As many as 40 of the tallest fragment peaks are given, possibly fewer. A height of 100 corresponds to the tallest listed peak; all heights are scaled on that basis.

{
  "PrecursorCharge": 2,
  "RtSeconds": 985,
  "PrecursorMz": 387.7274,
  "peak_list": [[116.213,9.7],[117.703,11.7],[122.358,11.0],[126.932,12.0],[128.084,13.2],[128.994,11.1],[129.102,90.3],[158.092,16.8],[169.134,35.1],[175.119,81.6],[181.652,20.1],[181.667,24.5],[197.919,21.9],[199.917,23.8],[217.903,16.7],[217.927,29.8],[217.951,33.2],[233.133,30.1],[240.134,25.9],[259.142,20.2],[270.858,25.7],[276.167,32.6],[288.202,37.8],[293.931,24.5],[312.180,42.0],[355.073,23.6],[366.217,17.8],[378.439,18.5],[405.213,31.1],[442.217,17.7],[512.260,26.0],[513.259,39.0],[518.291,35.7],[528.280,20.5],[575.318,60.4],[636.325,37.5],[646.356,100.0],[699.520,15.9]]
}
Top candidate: KAGTEIR - high
Mods: none
Molecular formula: C32H59N11O11
Calculated mass: 773.4396 Da
Precursor error: +0.9 ppm
Matched intensity: 31%
Cleavages seen: 5 of 6
Protein match: Probable fatty acid synthase Fas (Fatty acid synthetase) (fas, P95029)
Residues: 2584-2590
Observed mass: 773.440 Da
Order not shown by the fragments: T4-E5
Explained peaks: y1-NH3 at 158.09, y1 at 175.12, b3-NH3 at 240.13, y2 at 288.20, y4 at 518.29, y5 at 575.32, y6 at 646.36

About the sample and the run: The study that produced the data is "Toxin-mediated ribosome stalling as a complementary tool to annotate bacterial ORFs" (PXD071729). The material is from Mycobacterium tuberculosis H37Rv. Proteins were proteolysed with trypsin. What were the spectra measured on? Orbitrap Eclipse.